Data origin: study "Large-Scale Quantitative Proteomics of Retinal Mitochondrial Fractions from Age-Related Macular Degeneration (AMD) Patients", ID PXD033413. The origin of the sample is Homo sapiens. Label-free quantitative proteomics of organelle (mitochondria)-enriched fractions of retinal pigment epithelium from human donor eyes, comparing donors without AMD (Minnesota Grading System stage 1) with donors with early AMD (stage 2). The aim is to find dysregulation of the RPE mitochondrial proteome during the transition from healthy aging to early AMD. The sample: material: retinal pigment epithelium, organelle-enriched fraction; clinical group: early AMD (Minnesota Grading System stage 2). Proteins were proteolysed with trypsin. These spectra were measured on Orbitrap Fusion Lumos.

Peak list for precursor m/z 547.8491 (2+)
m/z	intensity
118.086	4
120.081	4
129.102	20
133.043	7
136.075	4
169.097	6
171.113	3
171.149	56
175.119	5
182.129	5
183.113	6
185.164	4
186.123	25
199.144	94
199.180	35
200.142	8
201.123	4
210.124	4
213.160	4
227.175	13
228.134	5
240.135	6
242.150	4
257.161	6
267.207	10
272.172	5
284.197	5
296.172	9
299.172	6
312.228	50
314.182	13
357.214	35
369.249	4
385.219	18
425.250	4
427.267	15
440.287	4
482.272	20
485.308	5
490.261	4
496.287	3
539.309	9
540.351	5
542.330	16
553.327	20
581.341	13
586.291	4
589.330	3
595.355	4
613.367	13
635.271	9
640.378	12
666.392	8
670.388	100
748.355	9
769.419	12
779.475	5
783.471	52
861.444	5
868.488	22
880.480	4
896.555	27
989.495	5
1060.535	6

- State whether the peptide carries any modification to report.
  No, there is none to report.

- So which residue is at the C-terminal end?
  V, valine.

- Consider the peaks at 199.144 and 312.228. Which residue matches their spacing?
  Gap 113.084: leucine or isoleucine (L/I), residue mass 113.084.

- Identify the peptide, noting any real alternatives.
  VVIIGAGKPAAV, 0.99

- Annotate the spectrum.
  y1 = 118.09; y4 = 357.21; y5 = 485.31; y6 = 542.33; y7 = 613.37; y8 = 670.39; y9 = 783.47; y10 = 896.56; b2 = 199.14; b3 = 312.23; y2-H2O = 171.11; y3-H2O = 242.15; a2 = 171.15; int(PA) = 169.10; int(VI-CO) = 185.16; int(GK) = 186.12; int(II-CO) = 199.18; int(VI) = 213.16; int(II) = 227.18; int(PAA) = 240.14; int(AGK) = 257.16; int(IIG) = 284.20; int(IGAG) = 299.17; int(GAGK) = 314.18

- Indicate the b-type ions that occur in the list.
  b2 and b3.

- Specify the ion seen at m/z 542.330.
  You are looking at y6 at m/z 542.330, which corresponds to the last 6 residues (GKPAAV), charge 1+.

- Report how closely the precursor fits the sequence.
  Against the calculated m/z of 547.8502, the error is -2.1 ppm.

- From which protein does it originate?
  Neutral alpha-glucosidase AB (GANAB, Q14697), residues 892 to 903.